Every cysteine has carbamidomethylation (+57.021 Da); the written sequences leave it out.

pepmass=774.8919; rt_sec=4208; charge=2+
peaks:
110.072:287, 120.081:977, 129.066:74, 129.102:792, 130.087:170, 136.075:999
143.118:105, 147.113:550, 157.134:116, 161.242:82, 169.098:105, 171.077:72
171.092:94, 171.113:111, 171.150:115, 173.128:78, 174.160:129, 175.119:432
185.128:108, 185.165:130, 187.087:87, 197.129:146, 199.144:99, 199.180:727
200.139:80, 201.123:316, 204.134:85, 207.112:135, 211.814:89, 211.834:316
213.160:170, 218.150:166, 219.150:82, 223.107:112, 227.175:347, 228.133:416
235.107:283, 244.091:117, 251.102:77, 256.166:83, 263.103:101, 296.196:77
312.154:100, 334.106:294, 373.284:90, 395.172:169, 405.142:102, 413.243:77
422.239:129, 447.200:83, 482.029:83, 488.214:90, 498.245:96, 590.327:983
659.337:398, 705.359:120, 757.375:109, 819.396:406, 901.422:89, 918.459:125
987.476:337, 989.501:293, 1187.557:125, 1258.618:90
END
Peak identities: 147.113 [y1 +K]; 218.150 [y2 +A]; 422.239 [y4 +GF]; 590.327 [y6 +PA]; 705.359 [y7 +D]; 819.396 [y8 +N]; 918.459 [y9 +V]; 989.501 [y10 +A]; 227.175 [b2 +IL]; 413.243 [b4 +AD]; 129.102 [y1-18]; 130.087 [y1-17]; 200.139 [y2-18]; 201.123 [y2-17]; 1187.557 [y12-64]; 1258.618 [y13-64]; 199.180 [a2]; 334.106 [internal ADM(+15.99)]; 405.142 [internal ADM(+15.99)A]; 120.081 [F immonium]
Candidates, best first:
1) ILADM(+15.99)AVNDPAGFAK (confidence 99%)
Modifications: oxidation on M5; Calculated mass: 1547.7654 Da; Mass error: +2.5 ppm; Intensity explained: 49%; Bonds covered: 10 of 14; Measured neutral mass: 1547.769 Da

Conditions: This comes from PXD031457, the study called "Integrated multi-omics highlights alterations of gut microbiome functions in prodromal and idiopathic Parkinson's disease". Recorded for this sample: organism: human gut metagenome; material: feces. The protein sample was treated with trypsin for digestion. Acquisition was done on Q Exactive HF.